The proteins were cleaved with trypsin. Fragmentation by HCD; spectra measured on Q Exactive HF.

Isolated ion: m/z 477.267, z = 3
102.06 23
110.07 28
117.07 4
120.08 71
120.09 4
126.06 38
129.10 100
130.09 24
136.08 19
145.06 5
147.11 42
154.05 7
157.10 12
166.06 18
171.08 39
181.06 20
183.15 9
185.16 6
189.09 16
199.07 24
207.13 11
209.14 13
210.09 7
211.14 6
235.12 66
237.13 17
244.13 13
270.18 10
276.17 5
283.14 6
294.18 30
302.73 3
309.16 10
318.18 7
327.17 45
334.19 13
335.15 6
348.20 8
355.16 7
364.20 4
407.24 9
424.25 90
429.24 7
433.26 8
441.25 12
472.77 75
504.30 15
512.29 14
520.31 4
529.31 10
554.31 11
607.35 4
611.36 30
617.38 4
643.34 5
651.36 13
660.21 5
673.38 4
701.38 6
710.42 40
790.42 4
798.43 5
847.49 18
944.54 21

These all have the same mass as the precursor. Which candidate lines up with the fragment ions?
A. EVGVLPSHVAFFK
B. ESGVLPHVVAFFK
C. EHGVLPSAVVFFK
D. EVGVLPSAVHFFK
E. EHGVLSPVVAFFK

Candidate B. The matched b and y ions number 5 for A, 12 for B, 5 for C, 3 for D and 7 for E.

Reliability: near certain, 99%
Identified fragments:
- 129.10: y1-H2O
- 424.25: y7++
- 472.77: y8++
- 120.08: Imm-F
- 235.12: int PH
- 147.11: y1
- 710.42: y6
- 294.18: y2
- 611.36: y5
- 110.07: Imm-H
- 199.07: b2-H2O
- 130.09: y1-NH3
- 102.06: a1
- 944.54: y8
- 847.49: y7
- 237.13: int HV
- 189.09: a2
- 504.30: int PHVVA
- 512.29: y4
- 651.36: int PHVVAF
- 334.19: int PHV
- 209.14: int HV-CO
- 244.13: int SGV
- 157.10: int GV
- 441.25: y3
- 207.13: int PH-CO
- 529.31: y9++
- 270.18: int GVL
- 407.24: int HVVA
- 183.15: int LP-CO
- 348.20: int LPH
- 433.26: int PHVV
- 355.16: b4-H2O
- 318.18: int VAF
- 211.14: int LP
- 145.06: int SG
- 276.17: y2-H2O
- 607.35: y11++
- 117.07: int SG-CO